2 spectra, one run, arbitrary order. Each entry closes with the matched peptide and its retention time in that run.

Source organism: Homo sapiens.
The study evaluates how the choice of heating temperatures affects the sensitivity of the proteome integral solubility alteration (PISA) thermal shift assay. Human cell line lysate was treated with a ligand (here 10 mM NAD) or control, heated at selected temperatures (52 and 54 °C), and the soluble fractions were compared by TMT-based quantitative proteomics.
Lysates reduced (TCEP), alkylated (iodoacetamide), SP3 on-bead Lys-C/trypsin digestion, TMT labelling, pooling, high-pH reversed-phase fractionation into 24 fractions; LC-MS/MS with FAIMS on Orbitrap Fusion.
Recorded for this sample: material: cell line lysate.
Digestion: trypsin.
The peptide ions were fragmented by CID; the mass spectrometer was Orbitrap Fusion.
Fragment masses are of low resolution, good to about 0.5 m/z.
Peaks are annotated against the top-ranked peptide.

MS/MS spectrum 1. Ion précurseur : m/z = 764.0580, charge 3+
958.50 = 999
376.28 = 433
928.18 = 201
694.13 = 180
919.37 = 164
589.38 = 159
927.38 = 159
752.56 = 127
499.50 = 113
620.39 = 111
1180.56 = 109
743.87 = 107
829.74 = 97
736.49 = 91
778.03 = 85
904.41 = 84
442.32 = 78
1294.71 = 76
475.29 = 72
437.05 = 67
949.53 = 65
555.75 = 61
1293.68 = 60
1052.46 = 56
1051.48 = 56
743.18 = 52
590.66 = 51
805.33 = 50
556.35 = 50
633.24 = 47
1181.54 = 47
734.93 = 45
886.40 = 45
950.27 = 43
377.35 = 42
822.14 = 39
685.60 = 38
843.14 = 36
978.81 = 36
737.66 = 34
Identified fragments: 376.28: y1+; 377.35: y1+ M+1; 437.05: b4+; 442.32: y5++; 475.29: y2+; 499.50: y6++; 555.75: y7++; 589.38: y3+; 620.39: y8++; 633.24: b6+; 694.13: y9++; 736.49: y4+; 737.66: y4+ M+1; 743.87: y10++; 778.03: b14++; 805.33: b8+; 829.74: y12++; 886.40: b9-H2O+; 904.41: b9+; 927.38: y14++; 1051.48: b10+; 1180.56: b11+; 1181.54: b11+ M+1; 1293.68: b12+
Proposed sequence: TSFTPVGDVFELNFM(+15.99)NVK(+229.16), probability 99%
Recorded at 55.8 min

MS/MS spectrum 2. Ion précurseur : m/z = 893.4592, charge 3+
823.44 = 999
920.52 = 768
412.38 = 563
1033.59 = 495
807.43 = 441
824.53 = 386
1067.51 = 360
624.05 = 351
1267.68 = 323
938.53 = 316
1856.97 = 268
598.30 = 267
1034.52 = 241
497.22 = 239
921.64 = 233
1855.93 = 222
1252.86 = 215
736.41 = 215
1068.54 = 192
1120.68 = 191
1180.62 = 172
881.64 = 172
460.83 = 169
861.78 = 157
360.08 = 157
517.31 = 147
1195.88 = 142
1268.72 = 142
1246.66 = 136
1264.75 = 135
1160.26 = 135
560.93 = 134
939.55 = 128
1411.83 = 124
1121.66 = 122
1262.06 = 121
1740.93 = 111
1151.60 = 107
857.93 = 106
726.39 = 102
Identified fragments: 360.08: y3+; 412.38: y7++; 460.83: b6++ or y8-H2O++; 497.22: y4+; 517.31: b7++; 560.93: b8++; 598.30: y5+; 726.39: y6+; 736.41: b4+; 807.43: b5+; 823.44: y7+; 824.53: y7+ M+1; 920.52: b6+; 921.64: b6+ M+1; 938.53: y8+; 939.55: y8+ M+1; 1033.59: b7+; 1034.52: b7+ M+1; 1067.51: y9+; 1068.54: y9+ M+1; 1120.68: b8+; 1121.66: b8+ M+1; 1160.26: b19++; 1180.62: y10+; 1195.88: b20++; 1246.66: b10-H2O+; 1252.86: b21++; 1264.75: b10+; 1267.68: y11+; 1268.72: y11+ M+1; 1411.83: b11+; 1740.93: b14+; 1855.93: b15+; 1856.97: b15+ M+1
Proposed sequence: (+229.16)-LYETALLSSGFSLEDPQTHANR, probability 99%
Recorded at 44.1 min